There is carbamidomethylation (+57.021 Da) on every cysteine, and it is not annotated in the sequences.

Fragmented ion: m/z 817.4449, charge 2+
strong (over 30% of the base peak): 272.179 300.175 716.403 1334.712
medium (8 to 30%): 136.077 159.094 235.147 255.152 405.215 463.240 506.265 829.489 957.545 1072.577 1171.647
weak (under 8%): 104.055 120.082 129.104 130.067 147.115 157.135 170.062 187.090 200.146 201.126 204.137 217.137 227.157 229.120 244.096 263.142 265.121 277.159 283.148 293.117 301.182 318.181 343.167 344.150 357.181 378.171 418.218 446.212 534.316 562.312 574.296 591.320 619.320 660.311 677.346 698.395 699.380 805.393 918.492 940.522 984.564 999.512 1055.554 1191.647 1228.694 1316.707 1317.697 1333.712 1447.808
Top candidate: WIYVDQLPLTSNGK
Estimated confidence: confident
Modifications: none | Elemental formula: C76H116N18O22 | Mass error: +14.7 ppm | Source protein: D-alanine--D-alanyl carrier protein ligase (dltA, A0AAW9K4U0) | Location: 482-495 | Taxon: Carnobacterium maltaromaticum | Observed mass: 1632.875 Da | Order not fixed by the main ion series: P8-L9
Fragment assignments:
mz,ion
129.104,y1-H2O
136.077,Y immonium
147.115,y1
159.094,W immonium
204.137,y2
235.147,int(YV-CO)
244.096,int(DQ)
263.142,int(YV)
272.179,a2
277.159,int(IY)
300.175,b2
318.181,y3
343.167,int(VDQ)
357.181,int(DQL)
378.171,int(YVD)
405.215,y4
463.240,b3
506.265,y5
534.316,a4
562.312,b4
698.395,y7-H2O
699.380,y7-NH3
716.403,y7
805.393,b6
829.489,y8
918.492,b7
940.522,y9-NH3
957.545,y9
1055.554,y10-NH3
1072.577,y10
1171.647,y11
1316.707,b11
1317.697,y12-NH3
1334.712,y12
1447.808,y13

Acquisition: Conditions of this sample: material: bacterial cells; medium: meat simulation medium; time: exponential growth phase. Proteins were digested with trypsin. Spectra were acquired by HCD fragmentation; the instrument was Q Exactive HF-X.